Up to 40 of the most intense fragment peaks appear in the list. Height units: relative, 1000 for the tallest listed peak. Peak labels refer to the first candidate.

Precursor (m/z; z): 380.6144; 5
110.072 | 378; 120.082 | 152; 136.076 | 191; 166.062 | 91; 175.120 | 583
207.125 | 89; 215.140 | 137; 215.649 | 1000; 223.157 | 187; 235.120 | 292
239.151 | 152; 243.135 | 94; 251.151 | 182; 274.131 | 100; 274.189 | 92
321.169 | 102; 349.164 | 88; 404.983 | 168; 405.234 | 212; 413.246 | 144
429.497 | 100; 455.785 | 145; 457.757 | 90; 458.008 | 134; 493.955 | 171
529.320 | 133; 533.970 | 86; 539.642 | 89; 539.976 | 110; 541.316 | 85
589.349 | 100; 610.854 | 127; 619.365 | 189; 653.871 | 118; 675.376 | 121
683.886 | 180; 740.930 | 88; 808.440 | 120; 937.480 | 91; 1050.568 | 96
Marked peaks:
- y1 +R, 175.120
- y3²⁺ +VR, 215.649
- y9²⁺, 619.365
- y9³⁺, 413.246
- y10²⁺ +E, 683.886
- y11³⁺ +L, 493.955
- y12³⁺ +H, 539.642
- y7-NH3²⁺, 455.785
- y8-NH3²⁺, 529.320
- y9-NH3²⁺, 610.854
- y10-NH3²⁺, 675.376
- internal-PH-CO, 207.125
- internal-LE-CO, 215.140
- internal-HL-CO, 223.157
- internal-PH, 235.120
- internal-LE, 243.135
- internal-HL, 251.151
- internal-GGPH, 349.164
- imm. H, 110.072
- imm. F, 120.082
- imm. Y, 136.076
- y12³⁺ M+1, 539.976
Likeliest peptide: AGGPHLEYFVRLEVRR, fairly high
Modified residues: none; Formula: C86H135N27O22; Mass error: +4.3 ppm; Matched intensity: 70%; Source protein: Tyrosine 3-monooxygenase (TH, P07101); Precursor neutral mass: 1898.036 Da; Residues the ladder does not order: A1-P4, Y8-E13, V14-R15

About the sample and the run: Sample origin: Homo sapiens. Protein digestion was performed with trypsin. Which fragmentation method? HCD.